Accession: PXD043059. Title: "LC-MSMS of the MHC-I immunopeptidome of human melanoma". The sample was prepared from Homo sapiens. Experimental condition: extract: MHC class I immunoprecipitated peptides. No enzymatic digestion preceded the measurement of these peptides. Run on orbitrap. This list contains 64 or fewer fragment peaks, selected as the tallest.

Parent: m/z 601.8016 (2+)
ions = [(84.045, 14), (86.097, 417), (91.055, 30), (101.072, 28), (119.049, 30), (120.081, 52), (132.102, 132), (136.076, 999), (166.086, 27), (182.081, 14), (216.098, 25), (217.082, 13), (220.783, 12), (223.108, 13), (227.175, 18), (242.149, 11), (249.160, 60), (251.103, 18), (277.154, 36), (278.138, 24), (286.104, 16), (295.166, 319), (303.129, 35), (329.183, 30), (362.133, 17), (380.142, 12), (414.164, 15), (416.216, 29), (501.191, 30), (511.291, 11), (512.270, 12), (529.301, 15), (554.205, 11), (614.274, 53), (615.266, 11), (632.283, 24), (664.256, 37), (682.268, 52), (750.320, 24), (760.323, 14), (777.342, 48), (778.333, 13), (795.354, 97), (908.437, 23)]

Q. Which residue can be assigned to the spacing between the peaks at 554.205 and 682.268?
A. A gap of 128.063 fits glutamine (Q), residue mass 128.059.

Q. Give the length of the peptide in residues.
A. 10 residues in total.

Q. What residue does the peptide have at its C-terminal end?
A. Leucine or isoleucine (L/I).

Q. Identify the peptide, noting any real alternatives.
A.
1. YSESSQLLYL - 0.99

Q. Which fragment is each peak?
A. Imm-E-18 (84.045), Imm-L/I (86.097), Imm-Q (101.072), y(1) (132.102), Imm-Y (136.076), internal SQ (216.098), internal SE (217.082), a(2) (223.108), internal LL (227.175), internal QL (242.149), b(2) (251.103), y(2)-18 (277.154), y(2) (295.166), internal SSQ (303.129), internal SQL (329.183), b(3)-18 (362.133), b(3) (380.142), internal SSQL (416.216), b(5) (554.205), b(6)-18 (664.256), b(6) (682.268), b(7)-18 (777.342), b(7)-17 (778.333), b(7) (795.354), b(8) (908.437)

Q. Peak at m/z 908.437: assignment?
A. m/z 908.437, ion b(8), the first 8 residues (YSESSQLL), charge 1+.

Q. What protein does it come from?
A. DNA polymerase alpha catalytic subunit (POLA1, P09884), residues 732 to 741.